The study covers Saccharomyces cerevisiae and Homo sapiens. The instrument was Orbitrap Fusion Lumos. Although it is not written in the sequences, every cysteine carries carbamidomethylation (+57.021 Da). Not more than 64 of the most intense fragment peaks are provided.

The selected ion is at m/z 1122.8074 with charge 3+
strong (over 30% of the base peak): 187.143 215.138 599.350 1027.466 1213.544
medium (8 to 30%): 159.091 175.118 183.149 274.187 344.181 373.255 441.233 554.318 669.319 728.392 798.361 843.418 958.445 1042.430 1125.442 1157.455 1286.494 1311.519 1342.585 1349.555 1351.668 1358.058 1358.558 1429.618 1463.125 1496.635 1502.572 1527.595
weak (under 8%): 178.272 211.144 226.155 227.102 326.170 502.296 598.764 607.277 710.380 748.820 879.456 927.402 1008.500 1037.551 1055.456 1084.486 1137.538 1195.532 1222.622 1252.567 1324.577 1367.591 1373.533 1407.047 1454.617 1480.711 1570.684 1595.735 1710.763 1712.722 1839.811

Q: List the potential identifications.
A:
1. TLEPIPKEENAEEDDESEWS[Phospho]DDEPEVVR, probability 0.99

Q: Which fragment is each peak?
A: 159.091 [imm W] | 175.118 [y1] | 183.149 [internal PI-CO] | 187.143 [a2] | 211.144 [internal PI] | 215.138 [b2] | 226.155 [internal PK] | 227.102 [internal EP] | 274.187 [y2] | 326.170 [b3-H2O] | 344.181 [b3] | 373.255 [y3] | 441.233 [b4] | 502.296 [y4] | 554.318 [b5] | 599.350 [y5] | 607.277 [y10-H3PO4²⁺] | 669.319 [internal PKEENA] | 710.380 [y6-H2O] | 728.392 [y6] | 843.418 [y7] | 958.445 [y8] | 1027.466 [y9-H3PO4] | 1037.551 [b9] | 1125.442 [y9] | 1213.544 [y10-H3PO4] | 1222.622 [b11] | 1311.519 [y10] | 1342.585 [y11-H3PO4] | 1351.668 [b12] | 1358.058 [y23-H3PO4²⁺] | 1358.558 [y23-H3PO4²⁺ M+1] | 1407.047 [y23²⁺] | 1429.618 [y12-H3PO4] | 1463.125 [y25-H3PO4²⁺] | 1480.711 [b13] | 1527.595 [y12] | 1595.735 [b14] | 1710.763 [b15] | 1839.811 [b16]

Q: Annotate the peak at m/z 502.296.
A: Assignment for m/z 502.296: y4, i.e. the last 4 residues (EVVR), charge 1+.

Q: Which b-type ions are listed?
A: b2, b3, b4, b5, b9, b11, b12, b13, b14, b15 and b16.

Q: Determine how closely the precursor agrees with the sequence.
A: The theoretical m/z is 1122.8067, which gives an error of +0.6 ppm.

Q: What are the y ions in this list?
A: y1, y2, y3, y4, y5, y6, y7, y8, y9, y10, y12 and y23.